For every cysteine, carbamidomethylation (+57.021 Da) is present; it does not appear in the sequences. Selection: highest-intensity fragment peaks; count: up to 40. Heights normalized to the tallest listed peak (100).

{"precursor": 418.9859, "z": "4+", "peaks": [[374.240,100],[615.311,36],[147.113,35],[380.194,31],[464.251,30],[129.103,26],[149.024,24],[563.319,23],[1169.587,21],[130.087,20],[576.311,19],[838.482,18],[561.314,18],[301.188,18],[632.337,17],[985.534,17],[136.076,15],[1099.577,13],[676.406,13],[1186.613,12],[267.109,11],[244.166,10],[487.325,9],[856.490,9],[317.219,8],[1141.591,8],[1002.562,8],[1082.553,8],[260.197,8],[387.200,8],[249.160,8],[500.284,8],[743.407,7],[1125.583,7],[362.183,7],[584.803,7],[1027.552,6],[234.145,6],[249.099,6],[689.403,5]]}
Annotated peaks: 147.113 = y_1, 260.197 = y_2, 317.219 = y_3, 374.240 = y_4, 487.325 = y_5, 244.166 = y_5^2+, 387.200 = b_3, 500.284 = b_4, 615.311 = b_5, 743.407 = b_6, 856.490 = b_7, 985.534 = b_8, 1099.577 = b_9, 1186.613 = b_10, 129.103 = y_1-H2O, 130.087 = y_1-NH3, 838.482 = b_7-H2O, 1082.553 = b_9-NH3, 1169.587 = b_10-NH3, 584.803 = b_10-H2O^2+
Peptide call: TRELDKLENSLGGIK
Confidence: high, 99%
Modified residues: none
Molecular formula: C71H125N21O25
Precursor error: -0.6 ppm
Cleavages seen: 12 of 14
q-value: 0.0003
Taxon: Enterobacter cloacae

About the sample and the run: This one is from Enterobacter cloacae. Sample details: strain: ATCC 23355; material: cell lysate; extract: streptavidin enrichment of click-labelled proteins. Proteolysis: trypsin. Mass spectrometer: Q Exactive Plus. Multiply charged fragments may be listed at their singly charged m/z, since the data were charge-deconvoluted.